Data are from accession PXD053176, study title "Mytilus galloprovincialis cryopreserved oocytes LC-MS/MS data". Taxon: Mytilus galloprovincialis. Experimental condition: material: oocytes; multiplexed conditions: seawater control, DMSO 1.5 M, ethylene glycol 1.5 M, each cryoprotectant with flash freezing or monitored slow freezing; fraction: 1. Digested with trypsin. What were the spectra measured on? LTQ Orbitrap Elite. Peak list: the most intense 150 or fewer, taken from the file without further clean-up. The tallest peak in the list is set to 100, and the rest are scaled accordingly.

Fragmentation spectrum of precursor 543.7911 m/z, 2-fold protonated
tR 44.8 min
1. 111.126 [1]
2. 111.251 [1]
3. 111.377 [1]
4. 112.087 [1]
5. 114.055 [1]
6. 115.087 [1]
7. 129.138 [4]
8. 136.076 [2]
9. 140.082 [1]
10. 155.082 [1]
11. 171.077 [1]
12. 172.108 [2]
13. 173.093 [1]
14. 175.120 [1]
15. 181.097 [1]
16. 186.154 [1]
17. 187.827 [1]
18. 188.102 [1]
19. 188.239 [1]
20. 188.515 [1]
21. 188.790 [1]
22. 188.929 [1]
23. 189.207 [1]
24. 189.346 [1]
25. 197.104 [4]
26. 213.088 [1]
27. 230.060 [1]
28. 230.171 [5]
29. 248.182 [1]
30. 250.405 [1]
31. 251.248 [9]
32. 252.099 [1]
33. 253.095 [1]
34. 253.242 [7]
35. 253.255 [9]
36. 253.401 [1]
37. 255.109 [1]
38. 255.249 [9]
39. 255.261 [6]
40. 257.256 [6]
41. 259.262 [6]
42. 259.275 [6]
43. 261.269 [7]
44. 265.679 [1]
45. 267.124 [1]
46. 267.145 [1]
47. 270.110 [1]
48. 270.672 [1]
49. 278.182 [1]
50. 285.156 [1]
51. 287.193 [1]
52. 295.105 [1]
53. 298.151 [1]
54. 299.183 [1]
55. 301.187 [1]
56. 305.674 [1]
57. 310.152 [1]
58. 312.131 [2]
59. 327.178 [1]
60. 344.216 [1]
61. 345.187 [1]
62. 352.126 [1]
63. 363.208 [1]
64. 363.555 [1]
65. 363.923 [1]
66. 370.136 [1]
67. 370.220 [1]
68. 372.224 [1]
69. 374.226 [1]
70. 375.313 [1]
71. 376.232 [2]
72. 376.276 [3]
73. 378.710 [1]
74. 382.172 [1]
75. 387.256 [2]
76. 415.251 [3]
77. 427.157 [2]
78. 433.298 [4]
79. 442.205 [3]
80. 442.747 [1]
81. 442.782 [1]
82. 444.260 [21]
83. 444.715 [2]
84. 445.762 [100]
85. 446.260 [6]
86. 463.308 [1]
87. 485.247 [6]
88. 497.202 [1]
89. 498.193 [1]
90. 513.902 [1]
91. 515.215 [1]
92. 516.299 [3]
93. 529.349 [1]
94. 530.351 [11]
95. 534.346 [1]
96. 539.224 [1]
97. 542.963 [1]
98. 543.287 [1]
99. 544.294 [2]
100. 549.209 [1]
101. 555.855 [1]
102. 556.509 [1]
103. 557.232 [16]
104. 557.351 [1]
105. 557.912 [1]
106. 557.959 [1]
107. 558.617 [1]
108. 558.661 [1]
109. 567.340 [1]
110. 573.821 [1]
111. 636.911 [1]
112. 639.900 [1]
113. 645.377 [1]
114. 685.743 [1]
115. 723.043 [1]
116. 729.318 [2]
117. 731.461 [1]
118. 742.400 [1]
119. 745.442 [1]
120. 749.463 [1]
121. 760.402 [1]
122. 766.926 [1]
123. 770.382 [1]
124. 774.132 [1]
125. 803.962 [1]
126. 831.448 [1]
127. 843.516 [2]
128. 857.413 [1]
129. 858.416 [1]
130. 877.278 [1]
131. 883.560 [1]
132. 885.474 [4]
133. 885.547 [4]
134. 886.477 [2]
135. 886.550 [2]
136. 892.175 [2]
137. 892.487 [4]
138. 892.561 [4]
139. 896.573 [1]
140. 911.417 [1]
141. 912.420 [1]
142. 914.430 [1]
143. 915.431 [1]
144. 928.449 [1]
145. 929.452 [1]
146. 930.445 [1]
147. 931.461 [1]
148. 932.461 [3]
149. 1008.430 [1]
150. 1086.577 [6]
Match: [Acetyl]-AGRDDPGK[TMT6plex]
Chance of being right: 90%
PTMs: acetylation on the N-terminus and a TMT 6/10/11-plex tag on K8
Molecular formula: C42[13C]4H76N13[15N]O16
Monoisotopic mass: 1085.5668 Da
Matched intensity: 17%
Bond coverage: 7 of 7
Residues the ladder does not order: none
Labelled peaks: Imm-R-NH3 at 112.087; b1 at 114.055; reporter at 129.138; b2 at 171.077; intact tag at 230.171; a3 at 299.183; b3-NH3 at 310.152; b3 at 327.178; y1 at 376.276; y2 at 433.298; b4 at 442.205; y3 at 530.351; b5-H2O at 539.224; b5 at 557.232; y4 at 645.377; y5-H2O at 742.400; y5 at 760.402; precursor at 1086.577